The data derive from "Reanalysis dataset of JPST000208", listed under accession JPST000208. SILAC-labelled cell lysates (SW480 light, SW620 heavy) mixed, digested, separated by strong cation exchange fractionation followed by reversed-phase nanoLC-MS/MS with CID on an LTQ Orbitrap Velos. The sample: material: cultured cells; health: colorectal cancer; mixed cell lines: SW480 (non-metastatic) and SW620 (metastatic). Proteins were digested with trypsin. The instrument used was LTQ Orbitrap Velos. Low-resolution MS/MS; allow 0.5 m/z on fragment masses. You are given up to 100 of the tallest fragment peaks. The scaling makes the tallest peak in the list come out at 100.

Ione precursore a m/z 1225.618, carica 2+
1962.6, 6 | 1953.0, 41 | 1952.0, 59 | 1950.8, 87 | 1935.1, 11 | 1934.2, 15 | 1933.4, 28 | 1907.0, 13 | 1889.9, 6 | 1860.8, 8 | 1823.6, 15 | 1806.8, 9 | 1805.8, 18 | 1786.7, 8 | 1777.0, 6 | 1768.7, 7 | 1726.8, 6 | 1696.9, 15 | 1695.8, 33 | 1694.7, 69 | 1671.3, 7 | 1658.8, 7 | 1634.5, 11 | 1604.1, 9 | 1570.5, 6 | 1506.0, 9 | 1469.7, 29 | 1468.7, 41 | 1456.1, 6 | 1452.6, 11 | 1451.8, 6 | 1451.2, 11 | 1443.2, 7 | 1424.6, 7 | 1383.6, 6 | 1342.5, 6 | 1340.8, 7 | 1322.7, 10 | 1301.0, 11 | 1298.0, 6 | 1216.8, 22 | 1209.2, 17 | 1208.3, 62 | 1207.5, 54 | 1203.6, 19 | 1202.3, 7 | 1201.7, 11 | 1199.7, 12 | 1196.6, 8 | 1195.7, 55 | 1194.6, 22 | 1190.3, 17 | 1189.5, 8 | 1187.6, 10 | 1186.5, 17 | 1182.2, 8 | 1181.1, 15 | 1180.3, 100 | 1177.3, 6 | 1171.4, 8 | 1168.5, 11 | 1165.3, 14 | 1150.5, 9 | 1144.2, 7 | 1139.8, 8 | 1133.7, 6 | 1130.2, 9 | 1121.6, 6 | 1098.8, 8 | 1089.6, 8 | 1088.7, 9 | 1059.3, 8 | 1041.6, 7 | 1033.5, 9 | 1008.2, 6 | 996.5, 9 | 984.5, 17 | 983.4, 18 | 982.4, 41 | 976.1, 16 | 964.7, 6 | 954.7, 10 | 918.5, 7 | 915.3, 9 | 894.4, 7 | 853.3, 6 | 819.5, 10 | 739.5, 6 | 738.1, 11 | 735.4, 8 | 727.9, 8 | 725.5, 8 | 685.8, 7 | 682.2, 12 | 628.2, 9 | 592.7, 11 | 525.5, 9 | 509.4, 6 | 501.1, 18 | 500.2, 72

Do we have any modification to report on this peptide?
Yes, it carries carbamidomethylation on C18.

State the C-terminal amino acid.
Residue: arginine (R).

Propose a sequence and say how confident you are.
VREDKQPEQATTSAQVAC[Carbamidomethyl]LYR - very high

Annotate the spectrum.
500.2 = b(4), 501.1 = b(4) isotope, 628.2 = b(5), 682.2 = y(5), 853.3 = b(7), 976.1 = y(17)++, 982.4 = b(8), 983.4 = b(8) isotope, 1033.5 = y(18)++, 1150.5 = y(10)-H2O, 1168.5 = y(10), 1216.8 = prec-H2O++, 1383.6 = b(12), 1452.6 = b(13)-H2O, 1468.7 = y(13), 1469.7 = y(13) isotope, 1694.7 = y(15), 1695.8 = y(15) isotope, 1768.7 = b(16), 1805.8 = y(16)-NH3, 1806.8 = y(16)-NH3 isotope, 1950.8 = y(17)

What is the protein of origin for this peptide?
DNA ligase 1 (LIG1, P18858), residues 878 to 898.

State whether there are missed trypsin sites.
Yes, 2: after R2 and K5.

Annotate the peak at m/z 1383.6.
The ion b(12) accounts for m/z 1383.6: the first 12 residues (VREDKQPEQATT), charge 1+.

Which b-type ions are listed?
b4, b5, b7, b8, b12 and b16.